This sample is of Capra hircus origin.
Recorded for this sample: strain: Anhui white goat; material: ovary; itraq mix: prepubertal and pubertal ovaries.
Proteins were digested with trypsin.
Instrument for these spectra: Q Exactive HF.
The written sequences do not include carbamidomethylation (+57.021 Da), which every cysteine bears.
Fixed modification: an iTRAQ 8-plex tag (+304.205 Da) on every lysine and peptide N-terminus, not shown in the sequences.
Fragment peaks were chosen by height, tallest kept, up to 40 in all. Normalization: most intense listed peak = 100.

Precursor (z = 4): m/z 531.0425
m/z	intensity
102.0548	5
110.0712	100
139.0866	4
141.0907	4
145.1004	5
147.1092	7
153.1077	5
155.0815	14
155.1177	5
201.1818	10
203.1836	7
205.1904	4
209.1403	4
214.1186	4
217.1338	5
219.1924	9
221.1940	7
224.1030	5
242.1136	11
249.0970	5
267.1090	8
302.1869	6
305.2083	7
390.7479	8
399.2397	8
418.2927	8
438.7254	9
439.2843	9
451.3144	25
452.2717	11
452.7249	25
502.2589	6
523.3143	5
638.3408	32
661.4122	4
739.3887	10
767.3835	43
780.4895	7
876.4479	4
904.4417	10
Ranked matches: {"FADEHVPGSPFT[-18.0106]VK": "80%"}
Neutral mass: 2120.141 Da
What each peak is: 102.0548 (Imm-E) | 110.0712 (Imm-H) | 155.0815 (PG internal) | 224.1030 (PGS-H2O internal) | 242.1136 (PGS internal) | 249.0970 (EH-H2O internal) | 267.1090 (EH internal) | 390.7479 (y4(2+)) | 451.3144 (y1) | 452.7249 (b5(2+)) | 502.2589 (b6(2+)) | 523.3143 (b2) | 638.3408 (b3) | 739.3887 (a4) | 767.3835 (b4) | 780.4895 (y4) | 876.4479 (a5) | 904.4417 (b5)